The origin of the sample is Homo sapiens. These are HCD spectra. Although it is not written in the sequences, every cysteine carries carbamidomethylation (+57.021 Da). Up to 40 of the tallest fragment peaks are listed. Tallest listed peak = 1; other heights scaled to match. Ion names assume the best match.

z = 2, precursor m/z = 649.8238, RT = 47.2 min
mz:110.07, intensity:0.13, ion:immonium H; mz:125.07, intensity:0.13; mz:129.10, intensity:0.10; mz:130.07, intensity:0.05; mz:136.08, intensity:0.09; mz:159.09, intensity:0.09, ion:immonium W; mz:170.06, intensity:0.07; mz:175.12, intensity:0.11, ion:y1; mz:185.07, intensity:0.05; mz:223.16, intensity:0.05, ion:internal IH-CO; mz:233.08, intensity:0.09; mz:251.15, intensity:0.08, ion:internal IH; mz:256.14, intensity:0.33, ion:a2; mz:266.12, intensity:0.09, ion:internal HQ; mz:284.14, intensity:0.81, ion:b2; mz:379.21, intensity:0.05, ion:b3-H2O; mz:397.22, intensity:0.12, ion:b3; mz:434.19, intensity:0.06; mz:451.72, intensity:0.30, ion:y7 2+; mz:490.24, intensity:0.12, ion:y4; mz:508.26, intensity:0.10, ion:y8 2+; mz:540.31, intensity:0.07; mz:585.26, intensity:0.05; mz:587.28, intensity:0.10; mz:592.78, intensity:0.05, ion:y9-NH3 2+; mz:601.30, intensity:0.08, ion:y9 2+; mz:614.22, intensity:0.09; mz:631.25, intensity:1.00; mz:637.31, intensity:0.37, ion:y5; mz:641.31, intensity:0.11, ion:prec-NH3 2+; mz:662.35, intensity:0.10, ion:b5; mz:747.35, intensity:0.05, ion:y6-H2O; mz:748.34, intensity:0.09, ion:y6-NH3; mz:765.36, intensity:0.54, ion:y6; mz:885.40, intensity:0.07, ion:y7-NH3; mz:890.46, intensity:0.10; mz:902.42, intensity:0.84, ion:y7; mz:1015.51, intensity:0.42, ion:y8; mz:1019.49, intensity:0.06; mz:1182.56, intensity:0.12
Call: PWIHQFSNNR (prob. 99%)
Mods: none; Calculated mass: 1297.6316 Da; Intensity explained: 70%; Precursor neutral mass: 1297.633 Da; Order not shown by the fragments: S7-N9